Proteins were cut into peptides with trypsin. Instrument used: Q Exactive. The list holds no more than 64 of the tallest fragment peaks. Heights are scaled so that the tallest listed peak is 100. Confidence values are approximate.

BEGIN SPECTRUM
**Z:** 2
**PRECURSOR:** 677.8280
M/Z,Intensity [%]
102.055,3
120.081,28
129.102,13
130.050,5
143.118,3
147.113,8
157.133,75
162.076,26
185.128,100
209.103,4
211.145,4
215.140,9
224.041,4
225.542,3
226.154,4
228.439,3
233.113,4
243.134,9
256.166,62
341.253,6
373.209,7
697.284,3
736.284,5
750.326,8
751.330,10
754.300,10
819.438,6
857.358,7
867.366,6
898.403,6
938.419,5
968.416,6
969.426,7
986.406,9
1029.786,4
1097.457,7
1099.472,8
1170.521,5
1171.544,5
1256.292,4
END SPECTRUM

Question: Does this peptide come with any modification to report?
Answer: Modified: yes (methylation on E13).

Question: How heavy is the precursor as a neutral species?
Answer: A neutral mass of 1353.641 Da follows from (m/z − 1.00728) × 2.

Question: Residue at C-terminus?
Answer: Glutamate [E].

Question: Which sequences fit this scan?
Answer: LAAIETEDHAAAE(me) (0.90)

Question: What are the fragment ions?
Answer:
162.076	y(1)
233.113	y(2)
857.358	y(8)
986.406	y(9)
1170.521	y(11)
185.128	b(2)
256.166	b(3)
157.133	a(2)
209.103	internal-HA
215.140	internal-IE-CO
243.134	internal-IE
102.055	E immonium